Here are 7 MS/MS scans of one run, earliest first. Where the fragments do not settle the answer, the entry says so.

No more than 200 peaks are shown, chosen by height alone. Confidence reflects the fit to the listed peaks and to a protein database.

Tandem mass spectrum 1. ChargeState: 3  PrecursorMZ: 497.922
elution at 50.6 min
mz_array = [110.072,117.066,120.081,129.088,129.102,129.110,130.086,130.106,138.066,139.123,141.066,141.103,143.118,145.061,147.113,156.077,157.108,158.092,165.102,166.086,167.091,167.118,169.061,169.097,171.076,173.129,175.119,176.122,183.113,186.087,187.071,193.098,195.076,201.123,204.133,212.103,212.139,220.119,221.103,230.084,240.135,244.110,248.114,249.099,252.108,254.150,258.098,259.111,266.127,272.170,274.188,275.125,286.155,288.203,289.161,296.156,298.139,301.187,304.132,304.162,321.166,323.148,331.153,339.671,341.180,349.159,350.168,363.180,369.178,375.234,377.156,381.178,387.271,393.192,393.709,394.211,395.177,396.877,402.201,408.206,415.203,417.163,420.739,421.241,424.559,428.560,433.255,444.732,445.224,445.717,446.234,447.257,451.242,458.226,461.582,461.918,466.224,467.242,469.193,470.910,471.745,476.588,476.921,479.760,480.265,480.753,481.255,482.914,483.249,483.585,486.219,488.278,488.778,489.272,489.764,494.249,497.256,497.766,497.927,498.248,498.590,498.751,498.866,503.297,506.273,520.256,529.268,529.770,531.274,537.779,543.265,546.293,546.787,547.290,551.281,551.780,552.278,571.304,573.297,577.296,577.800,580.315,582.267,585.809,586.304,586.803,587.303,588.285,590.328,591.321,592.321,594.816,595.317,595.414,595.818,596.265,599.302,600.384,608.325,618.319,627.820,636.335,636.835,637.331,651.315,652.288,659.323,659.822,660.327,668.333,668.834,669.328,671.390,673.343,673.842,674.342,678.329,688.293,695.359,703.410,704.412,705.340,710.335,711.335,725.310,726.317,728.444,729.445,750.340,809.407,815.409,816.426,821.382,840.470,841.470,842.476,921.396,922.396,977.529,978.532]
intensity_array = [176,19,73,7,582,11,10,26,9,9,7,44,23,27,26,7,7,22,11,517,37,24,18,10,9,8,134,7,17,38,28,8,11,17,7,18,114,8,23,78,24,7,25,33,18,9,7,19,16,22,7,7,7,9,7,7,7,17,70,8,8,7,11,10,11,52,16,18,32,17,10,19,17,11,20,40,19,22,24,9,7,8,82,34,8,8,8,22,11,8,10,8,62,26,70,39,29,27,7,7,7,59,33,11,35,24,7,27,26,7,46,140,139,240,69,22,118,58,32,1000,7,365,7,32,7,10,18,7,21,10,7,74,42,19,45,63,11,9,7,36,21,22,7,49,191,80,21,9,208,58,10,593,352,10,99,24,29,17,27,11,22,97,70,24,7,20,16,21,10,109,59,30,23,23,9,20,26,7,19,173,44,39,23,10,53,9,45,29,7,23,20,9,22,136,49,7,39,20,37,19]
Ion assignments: 175.119: y1, 274.188: y2, 375.234: y3, 503.297: y4, 590.328: y5, 703.410: y6, 840.470: y7, 420.739: y7^2, 977.529: y8, 489.272: y8^2, 546.293: y9^2, 594.816: y10^2, 396.877: y10^3, 668.333: y11^2, 304.132: b2, 652.288: b5, 395.177: b6^2, 659.323: b11^2, 157.108: y1-H2O, 158.092: y1-NH3, 573.297: y5-NH3, 480.265: y8-H2O^2, 480.753: y8-NH3^2, 537.779: y9-NH3^2, 585.809: y10-H2O^2, 586.304: y10-NH3^2, 636.335: y11-CH4SO^2, 659.822: y11-NH3^2, 240.135: b2-CH4SO, 129.102: a1, 476.588: parent-CH4SO^3, 173.129: LS-CO internal, 183.113: LS-H2O internal, 201.123: LS internal, 212.103: PN internal, 252.108: NH internal, 275.125: HH internal, 486.219: PNHH internal, 599.302: PNHHL internal, 110.072: imm H, 130.106: a1 M+1, 176.122: y1 M+1, 421.241: y7^2 M+1, 476.921: parent-CH4SO^3 M+1, 481.255: y8-NH3^2 M+1, 586.803: y10-NH3^2 M+1, 587.303: y10-NH3^2 M+2, 595.317: y10^2 M+1, 595.818: y10^2 M+2, 636.835: y11-CH4SO^2 M+1, 637.331: y11-CH4SO^2 M+2, 660.327: y11-NH3^2 M+1, 668.834: y11^2 M+1, 704.412: y6 M+1, 841.470: y7 M+1, 842.476: y7 M+2, 978.532: y8 M+1
Peptide: (cam)-VM(ox)PNHHLSQTVR - probable, 85%
Chemical formula: C62H102N22O19S
Calculated monoisotopic mass: 1490.7412 Da
Measured neutral mass: 1490.744 Da

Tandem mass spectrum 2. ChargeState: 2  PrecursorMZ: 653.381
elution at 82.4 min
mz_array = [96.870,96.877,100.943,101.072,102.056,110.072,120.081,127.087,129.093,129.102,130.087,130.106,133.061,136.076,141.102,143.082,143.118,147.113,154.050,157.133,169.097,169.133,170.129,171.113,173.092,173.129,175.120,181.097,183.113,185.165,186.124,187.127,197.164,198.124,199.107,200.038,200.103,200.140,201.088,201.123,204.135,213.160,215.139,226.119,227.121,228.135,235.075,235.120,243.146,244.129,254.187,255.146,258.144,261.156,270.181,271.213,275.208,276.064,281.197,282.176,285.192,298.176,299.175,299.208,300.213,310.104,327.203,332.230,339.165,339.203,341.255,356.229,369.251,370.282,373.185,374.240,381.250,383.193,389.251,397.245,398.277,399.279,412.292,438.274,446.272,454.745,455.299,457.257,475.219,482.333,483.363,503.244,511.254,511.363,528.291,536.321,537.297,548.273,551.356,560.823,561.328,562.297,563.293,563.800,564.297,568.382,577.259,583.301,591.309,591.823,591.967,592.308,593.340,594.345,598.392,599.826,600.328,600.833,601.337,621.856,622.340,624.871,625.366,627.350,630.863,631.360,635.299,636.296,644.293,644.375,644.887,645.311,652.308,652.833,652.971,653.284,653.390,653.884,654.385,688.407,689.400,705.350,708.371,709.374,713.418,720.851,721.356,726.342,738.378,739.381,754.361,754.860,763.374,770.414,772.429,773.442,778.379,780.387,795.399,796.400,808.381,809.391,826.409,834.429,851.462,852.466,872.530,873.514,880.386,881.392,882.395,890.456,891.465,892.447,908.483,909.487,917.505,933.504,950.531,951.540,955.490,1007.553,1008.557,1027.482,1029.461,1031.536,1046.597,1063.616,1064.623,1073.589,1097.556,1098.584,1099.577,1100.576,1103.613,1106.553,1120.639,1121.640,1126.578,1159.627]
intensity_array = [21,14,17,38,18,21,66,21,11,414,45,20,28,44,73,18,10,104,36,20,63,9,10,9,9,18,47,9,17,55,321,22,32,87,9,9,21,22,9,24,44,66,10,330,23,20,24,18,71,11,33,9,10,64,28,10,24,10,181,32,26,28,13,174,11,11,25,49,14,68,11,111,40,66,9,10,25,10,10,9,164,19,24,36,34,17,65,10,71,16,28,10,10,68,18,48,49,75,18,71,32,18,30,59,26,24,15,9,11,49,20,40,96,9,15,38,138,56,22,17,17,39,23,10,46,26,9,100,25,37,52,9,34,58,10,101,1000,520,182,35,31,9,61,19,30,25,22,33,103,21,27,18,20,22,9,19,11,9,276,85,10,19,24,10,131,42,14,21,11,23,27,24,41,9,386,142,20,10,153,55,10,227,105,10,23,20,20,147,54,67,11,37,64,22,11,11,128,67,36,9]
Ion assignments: none made
Peptide: no reliable match
Measured neutral mass: 1304.747 Da

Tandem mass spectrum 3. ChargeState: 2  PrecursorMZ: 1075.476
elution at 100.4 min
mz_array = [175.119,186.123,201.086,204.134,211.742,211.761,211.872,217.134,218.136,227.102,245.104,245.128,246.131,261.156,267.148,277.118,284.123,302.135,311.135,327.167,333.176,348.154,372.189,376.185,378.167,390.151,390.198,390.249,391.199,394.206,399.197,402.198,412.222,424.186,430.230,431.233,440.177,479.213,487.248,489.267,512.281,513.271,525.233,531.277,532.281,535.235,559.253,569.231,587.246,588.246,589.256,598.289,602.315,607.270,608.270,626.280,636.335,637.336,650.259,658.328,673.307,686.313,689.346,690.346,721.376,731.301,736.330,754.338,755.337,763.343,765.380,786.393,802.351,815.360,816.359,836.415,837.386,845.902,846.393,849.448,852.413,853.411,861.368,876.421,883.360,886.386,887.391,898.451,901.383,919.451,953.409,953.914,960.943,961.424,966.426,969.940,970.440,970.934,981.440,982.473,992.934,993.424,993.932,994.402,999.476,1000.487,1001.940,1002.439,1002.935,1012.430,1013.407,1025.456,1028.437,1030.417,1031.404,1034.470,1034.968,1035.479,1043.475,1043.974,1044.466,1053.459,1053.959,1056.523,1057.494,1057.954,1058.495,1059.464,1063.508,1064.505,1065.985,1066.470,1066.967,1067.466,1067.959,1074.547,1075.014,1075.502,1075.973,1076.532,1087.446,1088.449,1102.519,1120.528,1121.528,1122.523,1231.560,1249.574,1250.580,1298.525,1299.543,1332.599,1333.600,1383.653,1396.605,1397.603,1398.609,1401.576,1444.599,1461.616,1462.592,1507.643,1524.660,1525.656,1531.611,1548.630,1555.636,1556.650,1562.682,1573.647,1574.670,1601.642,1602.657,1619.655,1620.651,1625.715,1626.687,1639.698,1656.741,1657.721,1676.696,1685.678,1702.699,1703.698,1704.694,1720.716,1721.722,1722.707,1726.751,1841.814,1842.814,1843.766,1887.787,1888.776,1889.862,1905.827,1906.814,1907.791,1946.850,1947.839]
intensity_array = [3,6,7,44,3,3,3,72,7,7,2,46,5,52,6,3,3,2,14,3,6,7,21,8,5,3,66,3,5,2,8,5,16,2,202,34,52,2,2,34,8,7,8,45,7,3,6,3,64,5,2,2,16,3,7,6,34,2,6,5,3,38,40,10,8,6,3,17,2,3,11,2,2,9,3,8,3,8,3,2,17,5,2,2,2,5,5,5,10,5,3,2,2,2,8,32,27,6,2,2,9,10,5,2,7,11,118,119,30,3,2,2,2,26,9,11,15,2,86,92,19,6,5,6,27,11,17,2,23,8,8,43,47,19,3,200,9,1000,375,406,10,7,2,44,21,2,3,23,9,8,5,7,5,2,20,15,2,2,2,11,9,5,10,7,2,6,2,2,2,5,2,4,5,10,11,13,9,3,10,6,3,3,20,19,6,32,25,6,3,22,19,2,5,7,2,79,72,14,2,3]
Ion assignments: none made
Peptide: no confident match
Measured neutral mass: 2148.937 Da

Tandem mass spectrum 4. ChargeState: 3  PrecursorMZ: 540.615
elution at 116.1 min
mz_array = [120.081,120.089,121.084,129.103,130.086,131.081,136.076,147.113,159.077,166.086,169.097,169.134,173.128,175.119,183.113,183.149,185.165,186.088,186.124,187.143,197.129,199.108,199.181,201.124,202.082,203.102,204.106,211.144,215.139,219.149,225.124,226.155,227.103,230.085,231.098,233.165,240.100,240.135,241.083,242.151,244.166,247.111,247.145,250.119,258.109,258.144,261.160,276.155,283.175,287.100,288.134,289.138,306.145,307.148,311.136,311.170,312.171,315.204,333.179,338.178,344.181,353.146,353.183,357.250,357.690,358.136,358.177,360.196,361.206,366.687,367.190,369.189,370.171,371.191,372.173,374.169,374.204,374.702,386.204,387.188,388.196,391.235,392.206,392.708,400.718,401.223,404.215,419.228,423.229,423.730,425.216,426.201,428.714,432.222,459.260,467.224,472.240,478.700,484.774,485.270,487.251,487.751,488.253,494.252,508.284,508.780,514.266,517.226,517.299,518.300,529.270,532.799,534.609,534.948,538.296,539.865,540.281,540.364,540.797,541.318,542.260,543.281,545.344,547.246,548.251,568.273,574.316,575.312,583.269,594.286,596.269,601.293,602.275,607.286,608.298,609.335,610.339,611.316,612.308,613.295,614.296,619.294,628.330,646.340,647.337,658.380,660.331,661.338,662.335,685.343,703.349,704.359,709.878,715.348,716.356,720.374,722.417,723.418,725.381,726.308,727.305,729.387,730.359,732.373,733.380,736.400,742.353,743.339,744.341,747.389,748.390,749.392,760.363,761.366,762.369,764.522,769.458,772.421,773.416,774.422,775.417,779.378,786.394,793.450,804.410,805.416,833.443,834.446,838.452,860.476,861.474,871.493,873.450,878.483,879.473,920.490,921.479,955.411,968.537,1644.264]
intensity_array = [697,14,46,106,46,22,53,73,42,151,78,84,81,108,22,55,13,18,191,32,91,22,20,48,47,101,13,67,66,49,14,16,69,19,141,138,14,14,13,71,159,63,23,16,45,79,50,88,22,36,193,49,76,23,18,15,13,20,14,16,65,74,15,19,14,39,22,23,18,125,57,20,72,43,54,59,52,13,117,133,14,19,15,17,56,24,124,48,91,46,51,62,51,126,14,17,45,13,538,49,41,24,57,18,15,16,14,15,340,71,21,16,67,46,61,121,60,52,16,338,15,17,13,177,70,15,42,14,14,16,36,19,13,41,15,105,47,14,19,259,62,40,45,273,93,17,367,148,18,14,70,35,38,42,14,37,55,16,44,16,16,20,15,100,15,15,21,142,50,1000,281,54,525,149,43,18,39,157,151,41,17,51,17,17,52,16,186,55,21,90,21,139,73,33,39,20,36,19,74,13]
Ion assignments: 147.113: y1, 276.155: y2, 404.215: y3, 517.299: y4, 646.340: y5, 747.389: y6, 860.476: y7, 709.878: y11^2, 202.082: b2, 613.295: b5, 760.363: b6, 873.450: b7, 129.103: y1-H2O, 130.086: y1-NH3, 258.144: y2-H2O, 386.204: y3-H2O, 387.188: y3-NH3, 628.330: y5-H2O, 730.359: y6-NH3, 369.189: b3-H2O, 370.171: b3-NH3, 467.224: b4-NH3, 596.269: b5-NH3, 742.353: b6-H2O, 743.339: b6-NH3, 372.173: b6-NH3^2, 428.714: b7-NH3^2, 732.373: a6, 534.609: parent-H2O^3, 187.143: IT-CO internal, 197.129: IT-H2O internal, 199.108: PE-CO internal, 203.102: TE-CO internal, 215.139: IT internal, 227.103: PE internal, 231.098: TE internal, 233.165: FI-CO internal, 240.100: QE-H2O internal, 242.151: IQ internal, 258.109: QE internal, 261.160: FI internal, 283.175: K(cam)P internal, 344.181: ITE internal, 353.183: EIQ-H2O internal, 371.191: EIQ internal, 374.169: PEF internal, 472.240: TEIQ internal, 120.081: imm F, 121.084: imm F M+1, 204.106: TE-CO internal M+1, 388.196: y3-NH3 M+1, 518.300: y4 M+1, 534.948: parent-H2O^3 M+1, 614.296: b5 M+1, 647.337: y5 M+1, 733.380: a6 M+1, 744.341: b6-NH3 M+1, 748.390: y6 M+1, 749.392: y6 M+2, 761.366: b6 M+1, 762.369: b6 M+2, 861.474: y7 M+1
Peptide: SNK(cam)PEFITEIQEK - favoured, 65% or (cam)-SNKPEFITEIQEK - outside chance, 5%
Same sequence; the site is what is uncertain.
Measured neutral mass: 1618.823 Da

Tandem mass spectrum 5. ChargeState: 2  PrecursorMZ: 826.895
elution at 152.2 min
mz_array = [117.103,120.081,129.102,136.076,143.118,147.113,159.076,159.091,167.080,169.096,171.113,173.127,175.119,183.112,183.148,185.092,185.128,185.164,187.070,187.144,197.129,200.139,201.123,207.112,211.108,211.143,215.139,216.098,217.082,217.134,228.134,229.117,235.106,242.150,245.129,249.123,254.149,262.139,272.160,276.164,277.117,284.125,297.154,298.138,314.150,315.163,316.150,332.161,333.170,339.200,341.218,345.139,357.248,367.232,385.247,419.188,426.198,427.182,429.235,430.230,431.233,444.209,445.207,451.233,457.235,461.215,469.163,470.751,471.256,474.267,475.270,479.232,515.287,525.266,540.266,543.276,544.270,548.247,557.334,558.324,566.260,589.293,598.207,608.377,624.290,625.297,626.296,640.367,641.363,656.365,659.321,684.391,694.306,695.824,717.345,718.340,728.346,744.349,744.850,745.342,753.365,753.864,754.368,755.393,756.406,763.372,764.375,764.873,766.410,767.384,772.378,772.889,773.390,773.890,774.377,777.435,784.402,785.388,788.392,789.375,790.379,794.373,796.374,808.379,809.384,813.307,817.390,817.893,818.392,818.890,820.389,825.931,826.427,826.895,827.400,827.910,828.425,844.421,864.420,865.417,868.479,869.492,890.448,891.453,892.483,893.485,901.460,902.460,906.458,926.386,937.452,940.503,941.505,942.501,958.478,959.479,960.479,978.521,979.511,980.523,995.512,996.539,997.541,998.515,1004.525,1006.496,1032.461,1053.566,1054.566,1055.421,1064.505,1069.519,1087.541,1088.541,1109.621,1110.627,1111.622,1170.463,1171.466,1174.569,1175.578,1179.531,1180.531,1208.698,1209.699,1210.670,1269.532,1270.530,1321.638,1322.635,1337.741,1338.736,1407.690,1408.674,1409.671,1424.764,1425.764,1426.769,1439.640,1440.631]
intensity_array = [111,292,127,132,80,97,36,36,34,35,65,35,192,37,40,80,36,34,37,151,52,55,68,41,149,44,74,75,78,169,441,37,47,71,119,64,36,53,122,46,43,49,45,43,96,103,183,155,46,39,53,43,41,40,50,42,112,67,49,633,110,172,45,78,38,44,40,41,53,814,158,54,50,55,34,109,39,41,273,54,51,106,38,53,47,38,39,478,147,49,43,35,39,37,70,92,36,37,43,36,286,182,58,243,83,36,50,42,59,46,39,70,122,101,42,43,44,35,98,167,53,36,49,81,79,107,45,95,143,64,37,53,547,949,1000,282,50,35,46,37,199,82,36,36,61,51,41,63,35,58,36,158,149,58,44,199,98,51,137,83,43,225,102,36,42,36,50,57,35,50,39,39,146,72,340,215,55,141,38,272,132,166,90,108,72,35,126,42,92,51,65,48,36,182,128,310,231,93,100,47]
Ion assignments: 175.119: y1, 276.164: y2, 474.267: y4, 589.293: y5, 718.340: y6, 789.375: y7, 902.460: y8, 959.479: y9, 1087.541: y10, 544.270: y10^2, 1174.569: y11, 1321.638: y12, 1408.674: y13, 753.365: y14^2, 245.129: b2, 332.161: b3, 479.232: b4, 566.260: b5, 864.420: b8, 1064.505: b10, 1179.531: b11, 457.235: y4-NH3, 1069.519: y10-H2O, 744.850: y14-NH3^2, 314.150: b3-H2O, 461.215: b4-H2O, 548.247: b5-H2O, 217.134: a2, 451.233: a4, 817.893: parent-H2O^2, 818.392: parent-NH3^2, 826.895: parent^2, 242.150: GLA internal, 120.081: imm F, 475.270: y4 M+1, 753.864: y14^2 M+1, 754.368: y14^2 M+2, 790.379: y7 M+1, 818.890: parent-NH3^2 M+1, 827.400: parent^2 M+1, 865.417: b8 M+1, 960.479: y9 M+1, 1088.541: y10 M+1, 1175.578: y11 M+1, 1180.531: b11 M+1, 1322.635: y12 M+1, 1409.671: y13 M+1
Peptide: FPSFSQGLAQ(deam)DPTTR - probable, 90%
Chemical formula: C73H109N19O25
Calculated monoisotopic mass: 1651.7842 Da
Measured neutral mass: 1651.775 Da

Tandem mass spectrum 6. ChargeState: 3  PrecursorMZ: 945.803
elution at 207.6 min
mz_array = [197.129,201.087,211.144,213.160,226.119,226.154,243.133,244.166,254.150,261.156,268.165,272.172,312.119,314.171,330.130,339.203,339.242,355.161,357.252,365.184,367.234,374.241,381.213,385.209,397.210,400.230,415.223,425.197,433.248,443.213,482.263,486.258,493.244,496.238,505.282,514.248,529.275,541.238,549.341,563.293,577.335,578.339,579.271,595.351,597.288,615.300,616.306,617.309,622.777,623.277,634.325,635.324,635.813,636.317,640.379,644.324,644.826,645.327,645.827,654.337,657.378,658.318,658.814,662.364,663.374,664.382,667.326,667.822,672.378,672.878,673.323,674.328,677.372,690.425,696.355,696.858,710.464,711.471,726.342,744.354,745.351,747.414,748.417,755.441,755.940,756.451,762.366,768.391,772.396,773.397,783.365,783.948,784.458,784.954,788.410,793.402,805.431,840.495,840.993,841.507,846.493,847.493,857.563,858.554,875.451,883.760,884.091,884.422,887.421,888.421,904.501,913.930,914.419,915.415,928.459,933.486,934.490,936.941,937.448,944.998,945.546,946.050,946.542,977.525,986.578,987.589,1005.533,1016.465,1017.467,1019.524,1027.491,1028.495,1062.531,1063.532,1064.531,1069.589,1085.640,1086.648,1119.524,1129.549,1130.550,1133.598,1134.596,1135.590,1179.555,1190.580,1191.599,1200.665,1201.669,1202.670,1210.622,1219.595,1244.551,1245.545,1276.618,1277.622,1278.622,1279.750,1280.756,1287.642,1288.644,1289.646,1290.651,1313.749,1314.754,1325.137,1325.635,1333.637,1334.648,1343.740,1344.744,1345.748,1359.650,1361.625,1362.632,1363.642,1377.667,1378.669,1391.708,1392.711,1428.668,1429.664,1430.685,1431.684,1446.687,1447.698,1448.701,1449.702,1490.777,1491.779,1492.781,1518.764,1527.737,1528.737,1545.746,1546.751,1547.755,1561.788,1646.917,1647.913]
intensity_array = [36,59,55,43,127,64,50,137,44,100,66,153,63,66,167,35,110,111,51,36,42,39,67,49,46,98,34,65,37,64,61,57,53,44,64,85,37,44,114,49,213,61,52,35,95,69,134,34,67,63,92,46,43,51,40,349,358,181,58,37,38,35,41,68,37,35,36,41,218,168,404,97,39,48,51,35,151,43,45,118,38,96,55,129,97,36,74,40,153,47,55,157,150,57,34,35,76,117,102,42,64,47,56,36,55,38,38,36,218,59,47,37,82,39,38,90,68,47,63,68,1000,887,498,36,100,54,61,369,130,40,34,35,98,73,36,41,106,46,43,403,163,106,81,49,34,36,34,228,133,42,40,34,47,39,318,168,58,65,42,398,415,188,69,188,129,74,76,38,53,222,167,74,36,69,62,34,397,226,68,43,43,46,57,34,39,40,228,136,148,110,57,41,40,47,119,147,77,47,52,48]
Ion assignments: 261.156: y2, 374.241: y3, 505.282: y4, 933.486: y7, 1062.531: y8, 1190.580: y9, 1287.642: y10, 644.324: y10^2, 634.325: b6, 747.414: b7, 846.493: b8, 1448.701: b14, 616.306: y5-H2O, 635.813: y10-NH3^2, 1430.685: b14-H2O, 617.309: y5-H2O M+1, 635.324: b6 M+1, 636.317: y10-NH3^2 M+1, 644.826: y10^2 M+1, 645.327: y10^2 M+2, 645.827: y10^2 M+3, 748.417: b7 M+1, 847.493: b8 M+1, 934.490: y7 M+1, 1063.532: y8 M+1, 1064.531: y8 M+2, 1288.644: y10 M+1, 1289.646: y10 M+2, 1290.651: y10 M+3, 1431.684: b14-H2O M+1, 1449.702: b14 M+1
Peptide: AIPNTHLVM(ox)HGSSSVPQEWLEMINK with an M+1 precursor - favoured, 80%
Measured neutral mass: 2834.387 Da (M+1 peak)

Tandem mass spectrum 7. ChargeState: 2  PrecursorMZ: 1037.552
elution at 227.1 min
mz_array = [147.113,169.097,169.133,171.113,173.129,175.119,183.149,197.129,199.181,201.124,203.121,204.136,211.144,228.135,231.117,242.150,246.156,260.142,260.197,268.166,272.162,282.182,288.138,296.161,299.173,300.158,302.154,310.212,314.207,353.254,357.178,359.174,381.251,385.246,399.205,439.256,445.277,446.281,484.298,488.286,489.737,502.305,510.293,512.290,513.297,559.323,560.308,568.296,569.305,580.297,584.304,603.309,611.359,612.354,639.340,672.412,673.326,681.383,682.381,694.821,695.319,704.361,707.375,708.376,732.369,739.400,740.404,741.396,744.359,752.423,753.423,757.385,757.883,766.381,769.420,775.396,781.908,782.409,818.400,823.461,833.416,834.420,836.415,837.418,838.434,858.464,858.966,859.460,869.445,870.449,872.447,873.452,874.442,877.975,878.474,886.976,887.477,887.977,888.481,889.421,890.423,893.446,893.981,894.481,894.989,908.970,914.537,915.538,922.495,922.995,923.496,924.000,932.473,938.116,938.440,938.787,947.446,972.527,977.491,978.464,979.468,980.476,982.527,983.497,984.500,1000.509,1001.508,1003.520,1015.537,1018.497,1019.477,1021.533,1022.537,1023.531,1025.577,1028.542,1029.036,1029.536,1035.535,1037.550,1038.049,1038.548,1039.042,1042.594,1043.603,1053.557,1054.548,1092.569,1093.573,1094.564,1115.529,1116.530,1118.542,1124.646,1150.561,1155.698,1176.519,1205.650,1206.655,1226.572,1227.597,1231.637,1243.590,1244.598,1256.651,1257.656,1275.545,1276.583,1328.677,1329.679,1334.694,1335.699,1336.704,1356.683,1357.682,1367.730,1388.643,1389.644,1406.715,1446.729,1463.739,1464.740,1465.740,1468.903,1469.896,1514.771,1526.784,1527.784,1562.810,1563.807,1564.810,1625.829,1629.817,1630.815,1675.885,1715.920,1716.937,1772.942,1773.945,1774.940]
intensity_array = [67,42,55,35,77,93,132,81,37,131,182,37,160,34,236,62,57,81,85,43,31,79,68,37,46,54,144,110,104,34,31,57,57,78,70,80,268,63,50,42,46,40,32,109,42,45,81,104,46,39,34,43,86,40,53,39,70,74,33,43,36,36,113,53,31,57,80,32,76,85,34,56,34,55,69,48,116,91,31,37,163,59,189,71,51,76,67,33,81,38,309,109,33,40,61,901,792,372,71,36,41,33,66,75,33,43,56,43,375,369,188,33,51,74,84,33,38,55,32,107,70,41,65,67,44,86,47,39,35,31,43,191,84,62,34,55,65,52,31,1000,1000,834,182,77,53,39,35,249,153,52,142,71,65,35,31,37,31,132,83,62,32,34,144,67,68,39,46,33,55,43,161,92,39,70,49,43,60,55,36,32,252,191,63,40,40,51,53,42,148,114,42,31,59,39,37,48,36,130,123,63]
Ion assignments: 147.113: y1, 260.197: y2, 445.277: y4, 560.308: y5, 707.375: y6, 836.415: y7, 1021.533: y8, 1092.569: y9, 1205.650: y10, 1334.694: y11, 1463.739: y12, 732.369: y12^2, 1562.810: y13, 781.908: y13^2, 1675.885: y14, 1772.942: y15, 886.976: y15^2, 922.495: y16^2, 231.117: b2, 302.154: b3, 399.205: b4, 512.290: b5, 611.359: b6, 740.404: b7, 869.445: b8, 982.527: b9, 1053.557: b10, 1367.730: b12, 1629.817: b14, 818.400: y7-H2O, 1003.520: y8-H2O, 877.975: y15-H2O^2, 203.121: a2, 484.298: a5, 1025.577: a10, 1028.542: parent-H2O^2, 1037.550: parent^2, 169.097: AP internal, 171.113: VA internal, 183.149: PI-CO internal, 211.144: PI internal, 242.150: QI internal, 268.166: VAP internal, 282.182: API internal, 299.173: GQI internal, 310.212: PIV internal, 381.251: VAPI internal, 439.256: PIVE internal, 568.296: PIVEE internal, 681.383: PIVEEI internal, 446.281: y4 M+1, 513.297: b5 M+1, 569.305: PIVEE internal M+1, 682.381: PIVEEI internal M+1, 708.376: y6 M+1, 782.409: y13^2 M+1, 837.418: y7 M+1, 870.449: b8 M+1, 878.474: y15-H2O^2 M+1, 887.477: y15^2 M+1, 887.977: y15^2 M+2, 888.481: y15^2 M+3, 922.995: y16^2 M+1, 923.496: y16^2 M+2, 924.000: y16^2 M+3, 1022.537: y8 M+1, 1029.036: parent-H2O^2 M+1, 1029.536: parent-H2O^2 M+2, 1038.049: parent^2 M+1, 1038.548: parent^2 M+2, 1039.042: parent^2 M+3, 1093.573: y9 M+1, 1206.655: y10 M+1, 1335.699: y11 M+1, 1336.704: y11 M+2, 1464.740: y12 M+1, 1465.740: y12 M+2, 1563.807: y13 M+1, 1564.810: y13 M+2, 1630.815: b14 M+1, 1773.945: y15 M+1, 1774.940: y15 M+2
Peptide: MVAPIVEEIAK(cam)EFDGQIK - favoured, 75%
Measured neutral mass: 2073.089 Da

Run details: The digesting enzyme was trypsin. The instrument in this experiment was Q Exactive; ions were fragmented by HCD.